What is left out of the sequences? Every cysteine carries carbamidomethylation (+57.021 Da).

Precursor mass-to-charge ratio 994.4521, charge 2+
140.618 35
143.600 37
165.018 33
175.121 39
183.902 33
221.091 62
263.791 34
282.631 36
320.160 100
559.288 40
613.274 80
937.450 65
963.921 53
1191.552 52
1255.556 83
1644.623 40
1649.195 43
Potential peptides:
1) YGVVGQETCGPGGIAYGM(ox)R - good
Theoretical neutral mass: 1986.8928 Da
Precursor mass error: -1.6 ppm
Share of listed intensity explained: 60%
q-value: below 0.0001
From protein: 6-phospho-alpha-glucosidase (BATR1942_01695, A0ABN3Z6S0)
Protein positions: 105-123
Precursor neutral mass: 1986.890 Da
Residues the ladder does not order: Y1-G2, V4-E7, T8-G10, P11-I14, A15-M18
Assigned peaks: y1+ at 175.121, b2+ at 221.091, b3+ at 320.160, internal PGGIAY at 559.288, y5+ at 613.274, y9+ at 937.450, y12-CH4SO+ at 1191.552, y12+ at 1255.556

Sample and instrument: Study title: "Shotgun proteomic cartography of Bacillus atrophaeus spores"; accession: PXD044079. The sample originates from Bacillus atrophaeus ATCC 9372. Sample conditions: strain: ATCC 9372; material: spores; extract: SDS-PAGE single band, trypsin digest. Peptides were produced with trypsin as the protease. The instrument was Q Exactive HF.